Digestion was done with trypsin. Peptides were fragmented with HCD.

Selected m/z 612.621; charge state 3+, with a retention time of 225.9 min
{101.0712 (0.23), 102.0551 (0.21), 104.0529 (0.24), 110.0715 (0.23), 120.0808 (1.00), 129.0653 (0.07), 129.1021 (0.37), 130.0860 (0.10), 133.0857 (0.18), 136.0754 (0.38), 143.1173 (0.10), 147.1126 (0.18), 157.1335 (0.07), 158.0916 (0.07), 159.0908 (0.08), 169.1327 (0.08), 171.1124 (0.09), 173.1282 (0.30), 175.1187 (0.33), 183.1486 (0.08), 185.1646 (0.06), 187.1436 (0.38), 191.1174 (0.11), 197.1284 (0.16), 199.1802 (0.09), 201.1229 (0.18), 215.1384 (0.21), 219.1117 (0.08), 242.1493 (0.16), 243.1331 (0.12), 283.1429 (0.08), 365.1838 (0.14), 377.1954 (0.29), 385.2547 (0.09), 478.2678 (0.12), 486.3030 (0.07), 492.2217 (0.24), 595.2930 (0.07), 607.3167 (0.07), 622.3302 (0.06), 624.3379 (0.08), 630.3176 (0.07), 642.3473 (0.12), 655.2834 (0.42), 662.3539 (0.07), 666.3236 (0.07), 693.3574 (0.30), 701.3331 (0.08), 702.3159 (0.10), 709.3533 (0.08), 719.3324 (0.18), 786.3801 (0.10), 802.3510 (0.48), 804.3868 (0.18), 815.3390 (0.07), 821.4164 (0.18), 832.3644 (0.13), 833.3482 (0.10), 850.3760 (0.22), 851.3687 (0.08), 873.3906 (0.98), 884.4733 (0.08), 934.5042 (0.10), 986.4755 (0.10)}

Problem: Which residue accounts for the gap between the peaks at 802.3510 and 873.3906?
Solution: Gap 71.0396: alanine (A), residue mass 71.0371.

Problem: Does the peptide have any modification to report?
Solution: Yes, the following: oxidation on M4.

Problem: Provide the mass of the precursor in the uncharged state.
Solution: Evaluating 3 × (m/z − 1.00728) gives 1834.841 Da.

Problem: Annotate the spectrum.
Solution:
m/z 175.1187: y1
m/z 377.1954: y3
m/z 492.2217: y4
m/z 655.2834: y5
m/z 802.3510: y6
m/z 873.3906: y7
m/z 986.4755: y8
m/z 201.1229: b2
m/z 719.3324: b7
m/z 850.3760: b8
m/z 158.0916: y1-NH3
m/z 701.3331: b7-H2O
m/z 702.3159: b7-NH3
m/z 786.3801: b8-CH4SO
m/z 832.3644: b8-H2O
m/z 833.3482: b8-NH3
m/z 173.1282: a2
m/z 191.1174: int(AF-CO)
m/z 219.1117: int(AF)
m/z 104.0529: M immonium
m/z 120.0808: F immonium
m/z 136.0754: Y immonium

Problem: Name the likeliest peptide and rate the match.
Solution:
1) TVGM(+15.99)LSNMIAFYDMAR	95%

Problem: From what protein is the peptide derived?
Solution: V-type proton ATPase catalytic subunit A (ATP6V1A, P38606), residues 537 to 552.

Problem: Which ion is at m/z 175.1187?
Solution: Peak m/z 175.1187 -> y1: the last residue (R), charge 1+.

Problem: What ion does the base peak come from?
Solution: Ion F immonium is the peak at m/z 120.0808: the immonium ion of phenylalanine.

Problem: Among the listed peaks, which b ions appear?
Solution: b2, b7 and b8.